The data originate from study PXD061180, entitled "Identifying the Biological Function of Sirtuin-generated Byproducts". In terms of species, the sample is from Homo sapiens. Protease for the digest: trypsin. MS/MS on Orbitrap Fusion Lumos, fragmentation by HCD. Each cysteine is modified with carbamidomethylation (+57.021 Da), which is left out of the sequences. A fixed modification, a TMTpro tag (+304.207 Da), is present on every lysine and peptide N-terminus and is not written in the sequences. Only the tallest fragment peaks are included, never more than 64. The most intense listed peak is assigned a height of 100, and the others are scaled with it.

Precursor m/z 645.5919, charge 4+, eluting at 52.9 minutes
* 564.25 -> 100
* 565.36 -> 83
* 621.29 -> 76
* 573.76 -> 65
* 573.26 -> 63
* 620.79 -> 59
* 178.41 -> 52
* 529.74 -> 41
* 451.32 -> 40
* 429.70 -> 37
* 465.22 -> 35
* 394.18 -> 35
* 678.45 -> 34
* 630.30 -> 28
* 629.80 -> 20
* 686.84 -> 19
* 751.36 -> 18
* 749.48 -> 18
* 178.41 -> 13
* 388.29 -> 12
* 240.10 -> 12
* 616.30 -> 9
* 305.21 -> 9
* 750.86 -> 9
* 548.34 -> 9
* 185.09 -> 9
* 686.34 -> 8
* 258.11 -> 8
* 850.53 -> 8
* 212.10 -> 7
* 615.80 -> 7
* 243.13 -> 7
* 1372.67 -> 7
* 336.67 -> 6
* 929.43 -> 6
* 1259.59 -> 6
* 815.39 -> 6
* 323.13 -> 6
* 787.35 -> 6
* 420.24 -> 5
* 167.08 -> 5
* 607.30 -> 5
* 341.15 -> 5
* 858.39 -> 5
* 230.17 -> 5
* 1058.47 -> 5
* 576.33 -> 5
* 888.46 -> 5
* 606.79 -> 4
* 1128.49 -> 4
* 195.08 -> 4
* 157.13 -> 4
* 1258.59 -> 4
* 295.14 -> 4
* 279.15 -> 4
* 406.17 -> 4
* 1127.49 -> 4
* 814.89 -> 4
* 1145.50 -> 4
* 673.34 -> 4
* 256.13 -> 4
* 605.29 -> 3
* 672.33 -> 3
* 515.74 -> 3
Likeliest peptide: DHDDAAESLIEQTTALNK
Estimated probability: 99%
Not ruled out: -
Modifications: only the fixed ones | Explained intensity: 80% | Bond coverage: 17 of 17 | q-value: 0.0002 | Taxon: Homo sapiens | Observed mass: 2578.338 Da
Assigned peaks:
b8-H2O^2+	564.25
y2	565.36
b9-H2O^2+ iso1	621.29
b8^2+ iso1	573.76
b8^2+	573.26
b9-H2O^2+	620.79
b7^2+	529.74
y1	451.32
b5^2+	429.70
b6^2+	465.22
b4^2+	394.18
y3	678.45
b9^2+ iso1	630.30
b9^2+	629.80
y4	749.48
EQ-H2O internal	240.10
intact tag	305.21
b11^2+	750.86
y2-NH3	548.34
b10^2+	686.34
EQ internal	258.11
y5	850.53
IE internal	243.13
b3^2+	336.67
b6	929.43
b9 iso1	1259.59
b12^2+ iso1	815.39
b4	787.35
b1	420.24
b5	858.39
b7	1058.47
b8-H2O iso1	1128.49
b9	1258.59
b2^2+	279.15
b8-H2O	1127.49
b12^2+	814.89
b8	1145.50
b3	672.33